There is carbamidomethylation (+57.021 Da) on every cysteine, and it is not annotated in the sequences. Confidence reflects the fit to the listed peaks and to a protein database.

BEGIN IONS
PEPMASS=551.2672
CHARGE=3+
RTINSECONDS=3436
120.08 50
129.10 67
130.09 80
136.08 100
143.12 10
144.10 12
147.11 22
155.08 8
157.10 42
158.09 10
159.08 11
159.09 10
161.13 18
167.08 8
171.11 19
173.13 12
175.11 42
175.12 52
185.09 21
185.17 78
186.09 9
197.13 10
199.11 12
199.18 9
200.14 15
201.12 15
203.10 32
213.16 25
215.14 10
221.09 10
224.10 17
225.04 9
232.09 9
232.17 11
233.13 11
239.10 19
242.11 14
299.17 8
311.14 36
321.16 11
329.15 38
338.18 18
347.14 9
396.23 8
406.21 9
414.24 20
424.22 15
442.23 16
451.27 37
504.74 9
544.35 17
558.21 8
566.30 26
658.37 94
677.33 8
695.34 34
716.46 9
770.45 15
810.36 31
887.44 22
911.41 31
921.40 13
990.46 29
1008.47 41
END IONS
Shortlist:
1. TTPSGSLPTDEDIYR, very high
Formula: C70H110N18O28
Monoisotopic mass: 1650.7737 Da
Error: +3.7 ppm
Share of listed intensity explained: 42%
Cleavages seen: 9 of 14
Assigned peaks:
mz,ion
136.08,imm(Y)
158.09,y_1-NH3
175.11,a_2
175.12,y_1
185.09,b_2-H2O
203.10,b_2
224.10,internal-PSG-H2O
232.09,internal-SGS
242.11,internal-PSG
321.16,y_2-NH3
329.15,internal-PSGS
338.18,y_2
442.23,internal-PSGSL
451.27,y_3
504.74,y_8^2
558.21,internal-PTDED
566.30,y_4
677.33,y_5-H2O
695.34,y_5
810.36,y_6
911.41,y_7
990.46,y_8-H2O
1008.47,y_8

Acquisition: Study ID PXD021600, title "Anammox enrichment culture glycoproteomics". The study's record names Candidatus Kuenenia stuttgartensis and Candidatus Brocadia sapporoensis. The enzyme used for digestion was trypsin. Instrument: Q Exactive, HCD.